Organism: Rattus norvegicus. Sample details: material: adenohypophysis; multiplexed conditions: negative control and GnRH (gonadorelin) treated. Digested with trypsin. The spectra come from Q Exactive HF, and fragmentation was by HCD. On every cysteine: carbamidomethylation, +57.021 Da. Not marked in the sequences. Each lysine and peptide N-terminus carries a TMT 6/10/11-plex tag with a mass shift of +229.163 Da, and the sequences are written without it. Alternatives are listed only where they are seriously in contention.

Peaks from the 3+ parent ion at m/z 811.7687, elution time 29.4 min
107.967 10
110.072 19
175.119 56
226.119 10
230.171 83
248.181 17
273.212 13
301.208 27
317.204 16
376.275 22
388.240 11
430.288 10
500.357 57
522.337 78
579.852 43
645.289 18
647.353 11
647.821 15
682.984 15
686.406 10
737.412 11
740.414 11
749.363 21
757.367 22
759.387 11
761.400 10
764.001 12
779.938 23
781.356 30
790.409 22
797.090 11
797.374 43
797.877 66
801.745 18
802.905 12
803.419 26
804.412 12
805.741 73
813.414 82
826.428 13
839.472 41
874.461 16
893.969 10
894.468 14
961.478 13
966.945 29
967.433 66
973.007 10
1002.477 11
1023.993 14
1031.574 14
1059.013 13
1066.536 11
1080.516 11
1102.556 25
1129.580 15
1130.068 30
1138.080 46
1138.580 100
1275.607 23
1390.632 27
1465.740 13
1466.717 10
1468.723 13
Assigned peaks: intact tag 230.171, y4++ 522.337, y5++ 579.852, b1 301.208, b13 1390.632, b12 1275.607, y1 376.275, y12++ isotope 894.468, b9 961.478, a1 273.212, b2 388.240, b5 647.353, y14++ 973.007, y12++ 893.969, b7 761.400, y3 686.406
Suggested sequence: ASTSAGGAEQADDKYFK, high
Molecular formula: C98[13C]12H172N23[15N]3O35; Error: +2.1 ppm; Protein match: Paternally-expressed gene 3 protein (Peg3, A0A8I5Y6D0); Location: 1621-1637; Organism: Rattus norvegicus; Residues whose order the peaks leave open: S4-A5, A8-E9, Q10-D12, Y15-F16